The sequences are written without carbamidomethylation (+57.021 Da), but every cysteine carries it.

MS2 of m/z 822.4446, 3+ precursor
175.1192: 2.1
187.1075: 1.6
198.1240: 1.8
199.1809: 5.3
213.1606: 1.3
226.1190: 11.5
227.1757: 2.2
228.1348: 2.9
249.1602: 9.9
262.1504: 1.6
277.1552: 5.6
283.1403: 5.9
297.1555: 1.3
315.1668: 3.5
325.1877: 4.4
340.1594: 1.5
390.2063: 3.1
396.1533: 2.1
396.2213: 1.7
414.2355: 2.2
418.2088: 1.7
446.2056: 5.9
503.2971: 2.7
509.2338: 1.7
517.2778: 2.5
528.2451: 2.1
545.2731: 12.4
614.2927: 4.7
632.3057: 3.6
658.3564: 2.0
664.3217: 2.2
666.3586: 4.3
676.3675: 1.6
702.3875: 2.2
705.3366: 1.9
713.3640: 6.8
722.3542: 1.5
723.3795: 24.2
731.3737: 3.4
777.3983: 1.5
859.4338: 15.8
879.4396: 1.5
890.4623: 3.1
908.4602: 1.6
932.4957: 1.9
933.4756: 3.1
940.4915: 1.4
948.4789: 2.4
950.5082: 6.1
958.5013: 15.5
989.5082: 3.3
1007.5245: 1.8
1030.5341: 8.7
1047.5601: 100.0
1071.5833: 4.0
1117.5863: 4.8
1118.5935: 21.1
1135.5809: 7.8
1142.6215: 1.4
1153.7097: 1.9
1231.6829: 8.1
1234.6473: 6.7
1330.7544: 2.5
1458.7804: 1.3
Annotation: {"y1 +R": 175.1192, "y2 +S": 262.1504, "y3 +Q": 390.2063, "y4 +L": 503.2971, "y5 +Y": 666.3586, "y6 +G": 723.3795, "y8 +QV": 950.5082, "y9 +P": 1047.5601, "y10 +A": 1118.5935, "y11 +L": 1231.6829, "y12 +V": 1330.7544, "b2 +YL": 277.1552, "b6": 722.3542, "b8 +VS": 908.4602, "b9 +V": 1007.5245, "b10 +Q": 1135.5809, "b11 +V": 1234.6473, "y8-H2O": 932.4957, "y8-NH3": 933.4756, "y9-NH3": 1030.5341, "y21-H2O²⁺": 1142.6215, "b9-H2O": 989.5082, "a2": 249.1602, "internal VS": 187.1075, "internal PQ-CO": 198.1240, "internal VL": 213.1606, "internal PQ": 226.1190, "internal VQ": 228.1348, "internal PGQ": 283.1403, "internal APQ": 297.1555, "internal SVQ": 315.1668, "internal PQV": 325.1877, "internal VSVQ": 414.2355, "internal PGQY": 446.2056, "internal PGQYV": 545.2731, "internal PGQYVS": 632.3057, "internal PQVGYL": 658.3564}
Putative peptide: YLPGQYVSVQVLAPQVGYLQSR (very strong)
Modified residues: none
Calculated monoisotopic mass: 2464.3114 Da
Precursor error: +0.2 ppm
Cleavages seen: 15 of 21
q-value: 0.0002
Precursor neutral mass: 2464.312 Da

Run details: Origin (species): Sordaria macrospora. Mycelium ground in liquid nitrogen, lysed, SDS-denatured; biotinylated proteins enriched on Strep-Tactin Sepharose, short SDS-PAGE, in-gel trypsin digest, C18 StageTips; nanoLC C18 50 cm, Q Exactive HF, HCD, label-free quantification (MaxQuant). The sample: material: mycelium; medium: Sordaria Westergaard's medium with 50 nM biotin and 40 mg/L arginine; time: 4 days growth; treatment: biotin boost 10 µM, 30 min; extract: biotin affinity purification (Strep-Tactin). The digest was prepared with trypsin. Acquisition instrument: Q Exactive HF. Multiply charged fragments may be listed at their singly charged m/z, since the data were charge-deconvoluted.